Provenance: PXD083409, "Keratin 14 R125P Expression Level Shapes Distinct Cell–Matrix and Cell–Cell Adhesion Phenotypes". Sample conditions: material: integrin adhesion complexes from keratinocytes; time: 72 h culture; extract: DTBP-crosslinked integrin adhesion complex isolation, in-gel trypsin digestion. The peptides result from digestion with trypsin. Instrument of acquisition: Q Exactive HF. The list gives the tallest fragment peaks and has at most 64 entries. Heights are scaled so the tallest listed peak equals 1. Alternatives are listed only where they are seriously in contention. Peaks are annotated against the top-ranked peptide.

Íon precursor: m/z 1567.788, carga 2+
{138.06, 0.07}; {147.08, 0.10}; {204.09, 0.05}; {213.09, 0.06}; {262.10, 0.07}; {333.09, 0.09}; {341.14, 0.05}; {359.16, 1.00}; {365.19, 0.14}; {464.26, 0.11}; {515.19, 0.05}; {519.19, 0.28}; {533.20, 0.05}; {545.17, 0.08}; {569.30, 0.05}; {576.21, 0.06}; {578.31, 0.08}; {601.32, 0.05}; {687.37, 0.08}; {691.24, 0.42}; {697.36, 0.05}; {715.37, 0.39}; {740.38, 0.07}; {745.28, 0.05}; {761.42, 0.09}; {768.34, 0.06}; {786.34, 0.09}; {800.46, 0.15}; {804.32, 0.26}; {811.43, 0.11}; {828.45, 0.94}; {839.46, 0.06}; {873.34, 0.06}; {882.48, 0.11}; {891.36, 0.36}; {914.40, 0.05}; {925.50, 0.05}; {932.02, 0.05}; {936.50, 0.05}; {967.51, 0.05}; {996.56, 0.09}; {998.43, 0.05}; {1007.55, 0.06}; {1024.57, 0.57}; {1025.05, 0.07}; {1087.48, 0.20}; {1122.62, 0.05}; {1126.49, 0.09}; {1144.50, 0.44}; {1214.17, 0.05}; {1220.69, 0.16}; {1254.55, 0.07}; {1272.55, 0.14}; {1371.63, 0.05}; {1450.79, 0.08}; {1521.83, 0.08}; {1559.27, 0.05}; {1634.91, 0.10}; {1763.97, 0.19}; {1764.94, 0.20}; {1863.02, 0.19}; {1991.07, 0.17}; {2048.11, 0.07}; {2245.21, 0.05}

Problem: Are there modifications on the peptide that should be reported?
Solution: The answer is yes: deamidation on N24 and carbamidomethylation on C26.

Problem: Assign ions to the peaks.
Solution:
y1+ +Q: 147.08
y2+ +D: 262.10
y3+ +P: 359.16
y4+ +C(cam): 519.19
y5+ +G: 576.21
y6+ +N(deam): 691.24
y7+ +L: 804.32
y8+ +S: 891.36
y10+ +PV: 1087.48
y11+ +G: 1144.50
y12+ +Q: 1272.55
y13+ +V: 1371.63
b3+ +NIH: 365.19
b4+ +V: 464.26
b5+ +N: 578.31
b6+ +H: 715.37
b7+ +I: 828.45
b8+ +P: 925.50
b9+ +V: 1024.57
b11+ +PV: 1220.69
b13+ +TE: 1450.79
b14+ +A: 1521.83
b14++: 761.42
b15+ +L: 1634.91
b16+ +E: 1763.97
b16++: 882.48
b17+ +V: 1863.02
b17++: 932.02
b18+ +Q: 1991.07
b19+ +G: 2048.11
b21++ +PV: 1122.62
y3-H2O+: 341.14
y8-H2O+: 873.34
y11-H2O+: 1126.49
y12-H2O+: 1254.55
b6-H2O+: 697.36
b7-NH3+: 811.43
b9-NH3+: 1007.55
b23-NH3++: 1214.17
a6+: 687.37
a7+: 800.46
prec-NH3++: 1559.27
internal PD: 213.09
internal N(deam)GC(cam): 333.09
internal PVSLN(deam)G: 569.30

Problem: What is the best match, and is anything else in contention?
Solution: NIHVNHIPVPVTEALEVQGPVSLN(deam)GC(cam)PDQ
Probability correct: 0.98

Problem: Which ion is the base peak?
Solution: What appears at m/z 359.16 is y3+, namely the last 3 residues (PDQ), charge 1+.